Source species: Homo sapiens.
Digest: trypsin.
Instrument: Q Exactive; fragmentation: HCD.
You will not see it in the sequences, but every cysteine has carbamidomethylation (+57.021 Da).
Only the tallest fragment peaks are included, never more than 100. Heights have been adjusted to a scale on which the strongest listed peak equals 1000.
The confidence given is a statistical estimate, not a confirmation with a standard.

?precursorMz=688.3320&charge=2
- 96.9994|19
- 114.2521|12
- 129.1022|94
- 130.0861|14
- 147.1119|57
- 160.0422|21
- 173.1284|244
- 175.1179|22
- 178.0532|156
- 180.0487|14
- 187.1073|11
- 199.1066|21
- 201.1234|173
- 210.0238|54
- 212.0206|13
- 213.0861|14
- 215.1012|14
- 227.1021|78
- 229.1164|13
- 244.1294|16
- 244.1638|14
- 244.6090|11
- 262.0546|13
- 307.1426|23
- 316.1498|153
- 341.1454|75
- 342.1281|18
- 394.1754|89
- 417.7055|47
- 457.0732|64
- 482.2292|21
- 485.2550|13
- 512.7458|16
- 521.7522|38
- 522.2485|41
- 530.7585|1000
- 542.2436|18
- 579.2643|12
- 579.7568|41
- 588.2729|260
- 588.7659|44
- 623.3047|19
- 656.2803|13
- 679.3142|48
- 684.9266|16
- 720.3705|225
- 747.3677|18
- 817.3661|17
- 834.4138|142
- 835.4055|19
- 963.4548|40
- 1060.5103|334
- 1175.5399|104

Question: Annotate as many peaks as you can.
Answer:
147.1119: y1+
307.1426: y2+
394.1754: y3+
720.3705: y6+
834.4138: y7+
417.7055: y7++
963.4548: y8+
482.2292: y8++
1060.5103: y9+
530.7585: y9++
1175.5399: y10+
588.2729: y10++
201.1234: b2+
316.1498: b3+
542.2436: b5+
656.2803: b6+
129.1022: y1-H2O+
130.0861: y1-NH3+
521.7522: y9-H2O++
522.2485: y9-NH3++
579.2643: y10-H2O++
579.7568: y10-NH3++
173.1284: a2+
199.1066: internal-PT
213.0861: internal-DP
227.1021: internal-PE
229.1164: internal-LD
341.1454: internal-PEN
342.1281: internal-DPE

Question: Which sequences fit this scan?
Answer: SLDPENPTKSCK
Posterior probability: 99%

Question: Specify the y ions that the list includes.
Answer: y1, y2, y3, y6, y7, y8, y9 and y10.

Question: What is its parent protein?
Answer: Large ribosomal subunit protein uL22 (RPL17, P18621), residues 5 to 16.

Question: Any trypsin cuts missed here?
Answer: Cleavage was missed after K9, for a total of 1.

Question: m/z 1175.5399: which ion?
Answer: The peak at m/z 1175.5399 is assigned to y10+, which represents the last 10 residues (DPENPTKSCK), charge 1+.